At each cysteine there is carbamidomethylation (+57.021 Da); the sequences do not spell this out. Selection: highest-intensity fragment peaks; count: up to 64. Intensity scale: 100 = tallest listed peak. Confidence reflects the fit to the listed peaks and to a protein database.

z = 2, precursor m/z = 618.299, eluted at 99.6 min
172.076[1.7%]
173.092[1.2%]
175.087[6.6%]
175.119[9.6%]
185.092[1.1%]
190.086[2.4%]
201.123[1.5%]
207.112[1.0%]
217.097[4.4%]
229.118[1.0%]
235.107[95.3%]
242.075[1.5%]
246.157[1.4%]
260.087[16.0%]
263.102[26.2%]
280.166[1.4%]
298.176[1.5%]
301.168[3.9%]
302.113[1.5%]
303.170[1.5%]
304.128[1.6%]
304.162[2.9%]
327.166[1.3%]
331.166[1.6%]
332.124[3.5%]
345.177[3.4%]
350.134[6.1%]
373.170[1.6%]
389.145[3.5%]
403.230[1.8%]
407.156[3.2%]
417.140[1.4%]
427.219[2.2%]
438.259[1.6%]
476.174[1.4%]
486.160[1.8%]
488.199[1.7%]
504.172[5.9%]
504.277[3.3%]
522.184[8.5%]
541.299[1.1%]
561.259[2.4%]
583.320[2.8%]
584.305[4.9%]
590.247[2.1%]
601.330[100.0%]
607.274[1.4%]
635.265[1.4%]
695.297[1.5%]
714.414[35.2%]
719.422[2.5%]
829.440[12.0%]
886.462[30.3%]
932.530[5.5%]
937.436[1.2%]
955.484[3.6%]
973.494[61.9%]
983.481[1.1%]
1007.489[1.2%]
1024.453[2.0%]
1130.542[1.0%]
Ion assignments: 175.119: y1, 304.162: y2, 403.230: y3, 504.277: y4, 601.330: y5, 301.168: y5++, 714.414: y6, 829.440: y7, 886.462: y8, 973.494: y9, 263.102: b2, 350.134: b3, 407.156: b4, 522.184: b5, 635.265: b6, 583.320: y5-H2O, 584.305: y5-NH3, 955.484: y9-H2O, 332.124: b3-H2O, 389.145: b4-H2O, 504.172: b5-H2O, 235.107: a2, 607.274: a6, 201.123: int(TV), 229.118: int(DI), 242.075: int(SGD-H2O), 260.087: int(SGD), 280.166: int(PTV-H2O), 298.176: int(PTV), 373.170: int(SGDI), 427.219: int(DIPT)
Candidate peptides:
- DFSGDIPTVER: high
Modified residues: none | Chemical formula: C53H82N14O20 | Bonds covered: 9 of 10 | Protein: Large ribosomal subunit protein uL30 (rpmD, O67562) | Measured neutral mass: 1234.583 Da | Order not shown by the fragments: D1-F2

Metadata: Sample: Aquifex aeolicus. The sample: strain: VF5; material: cells; medium: SME mineral medium with thiosulfate under H2/CO2; time: late exponential phase; extract: total protein extract (5% SDS), S-Trap digestion. Proteolysis: trypsin. Instrument: Q Exactive (fragmentation by HCD).